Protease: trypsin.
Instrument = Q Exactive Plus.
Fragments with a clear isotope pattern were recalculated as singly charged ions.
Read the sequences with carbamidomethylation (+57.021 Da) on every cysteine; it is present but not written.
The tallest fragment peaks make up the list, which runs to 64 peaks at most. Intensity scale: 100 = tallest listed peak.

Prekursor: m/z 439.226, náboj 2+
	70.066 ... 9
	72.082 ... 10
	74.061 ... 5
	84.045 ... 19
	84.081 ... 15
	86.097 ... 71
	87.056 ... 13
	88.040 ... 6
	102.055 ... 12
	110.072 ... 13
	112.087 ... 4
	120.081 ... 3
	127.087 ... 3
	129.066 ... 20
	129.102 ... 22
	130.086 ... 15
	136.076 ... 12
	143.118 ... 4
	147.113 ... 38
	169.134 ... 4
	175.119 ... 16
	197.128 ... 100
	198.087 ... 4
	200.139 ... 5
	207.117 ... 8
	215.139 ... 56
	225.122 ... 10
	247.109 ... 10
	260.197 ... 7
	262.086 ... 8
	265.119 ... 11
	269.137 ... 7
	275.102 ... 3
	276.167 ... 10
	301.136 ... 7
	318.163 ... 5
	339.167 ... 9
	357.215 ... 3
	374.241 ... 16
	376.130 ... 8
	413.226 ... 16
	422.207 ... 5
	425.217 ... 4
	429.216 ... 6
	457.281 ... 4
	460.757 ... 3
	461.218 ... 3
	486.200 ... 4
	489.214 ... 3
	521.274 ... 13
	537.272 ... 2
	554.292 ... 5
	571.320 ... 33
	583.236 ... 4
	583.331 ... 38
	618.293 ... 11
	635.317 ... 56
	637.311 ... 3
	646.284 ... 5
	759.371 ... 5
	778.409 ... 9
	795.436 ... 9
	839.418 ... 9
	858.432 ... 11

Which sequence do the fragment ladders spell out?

The precursor, m/z 439.226 with charge state 2+, has neutral mass 876.437 Da.

y series (read from the C-terminus; start 19.018, water plus a proton):
y1 147.113: +128.095 = K
y2 260.197: +113.084 = L/I
y3 374.241: +114.044 = N
y4 521.274: +147.033 = M(+15.99)
y5 635.317: +114.043 = N
Gap from the last y ion to MH+: 242.13 = possibly E + L/I, or K + N

What the steps support is [242.13 Da]NM(+15.99)NLK; they leave the rest open. Leu and Ile weigh the same, so both are written L.

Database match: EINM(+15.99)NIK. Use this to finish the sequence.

- EI: calculated 242.127, observed 242.13
Total: 876.438 Da calculated, 876.437 Da from the precursor.

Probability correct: 99%
Marked peaks:
| m/z | ion |
|---|---|
| 84.045 | imm E-H2O |
| 84.081 | imm K-NH3 |
| 86.097 | imm L/I |
| 87.056 | imm N |
| 102.055 | a1 |
| 129.102 | y1-H2O |
| 130.086 | y1-NH3 |
| 147.113 | y1 |
| 215.139 | a2 |
| 225.122 | b2-H2O |
| 260.197 | y2 |
| 318.163 | y5++ |
| 339.167 | b3-H2O |
| 357.215 | y3-NH3 |
| 374.241 | y3 |
| 376.130 | NM(+15.99)N internal |
| 486.200 | b4-H2O |
| 489.214 | INM(+15.99)N internal |
| 521.274 | y4 |
| 571.320 | y5-CH4SO |
| 618.293 | y5-NH3 |
| 635.317 | y5 |